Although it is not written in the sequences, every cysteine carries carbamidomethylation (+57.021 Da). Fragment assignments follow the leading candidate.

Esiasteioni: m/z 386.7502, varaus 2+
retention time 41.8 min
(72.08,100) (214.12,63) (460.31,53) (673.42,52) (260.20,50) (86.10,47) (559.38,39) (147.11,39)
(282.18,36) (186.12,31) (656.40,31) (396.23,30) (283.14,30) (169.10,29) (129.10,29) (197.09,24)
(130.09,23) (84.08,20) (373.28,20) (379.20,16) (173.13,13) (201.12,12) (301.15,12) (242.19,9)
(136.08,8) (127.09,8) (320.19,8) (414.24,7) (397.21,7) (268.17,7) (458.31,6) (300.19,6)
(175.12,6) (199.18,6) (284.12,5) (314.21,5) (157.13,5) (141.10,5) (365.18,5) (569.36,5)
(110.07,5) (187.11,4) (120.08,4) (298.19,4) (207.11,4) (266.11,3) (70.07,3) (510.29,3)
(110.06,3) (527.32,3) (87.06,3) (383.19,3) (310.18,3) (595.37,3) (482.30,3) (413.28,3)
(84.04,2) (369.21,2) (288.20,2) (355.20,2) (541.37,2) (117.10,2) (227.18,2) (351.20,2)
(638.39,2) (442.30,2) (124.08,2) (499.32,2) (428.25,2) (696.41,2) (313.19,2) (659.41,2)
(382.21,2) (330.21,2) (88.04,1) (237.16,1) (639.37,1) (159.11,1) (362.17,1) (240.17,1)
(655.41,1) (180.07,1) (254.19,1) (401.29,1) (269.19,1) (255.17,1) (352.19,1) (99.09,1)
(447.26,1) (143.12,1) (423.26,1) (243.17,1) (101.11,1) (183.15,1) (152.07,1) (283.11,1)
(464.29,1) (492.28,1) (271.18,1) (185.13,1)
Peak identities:
147.11 y1
260.20 y2
373.28 y3
460.31 y4
559.38 y5
673.42 y6
214.12 b2
313.19 b3
129.10 y1-H2O
130.09 y1-NH3
242.19 y2-H2O
243.17 y2-NH3
442.30 y4-H2O
541.37 y5-H2O
655.41 y6-H2O
656.40 y6-NH3
197.09 b2-NH3
382.21 b4-H2O
383.19 b4-NH3
186.12 a2
159.11 int VS-CO
169.10 int VS-H2O
173.13 int SL-CO
187.11 int VS
199.18 int LL-CO
201.12 int SL
227.18 int LL
282.18 int VSL-H2O
283.14 int NVS-H2O
300.19 int VSL
301.15 int NVS
314.21 int SLL
413.28 int VSLL
414.24 int NVSL
72.08 immonium V
84.08 immonium K-NH3
86.10 immonium L/I
87.06 immonium N
101.11 immonium K
Best hit: VNVSLLK
ID confidence: very strong, 99%
Theoretical neutral mass: 771.4854 Da; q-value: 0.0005; Taxon: Pisum sativum; Precursor neutral mass: 771.486 Da
Probably co-isolated: LAYDTHGIIR (3+), giving y1 175.12, b2 185.13, y2 288.20, y3 401.29, y4 458.31, y5 595.37, y6 696.41

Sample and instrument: Taxonomy: Lathyrus oleraceus. Conditions of this sample: material: chloroplast membrane fraction; extract: sucrose gradient membrane fraction, in-gel tryptic digest. Digestion protease: trypsin. Acquired on Orbitrap Eclipse.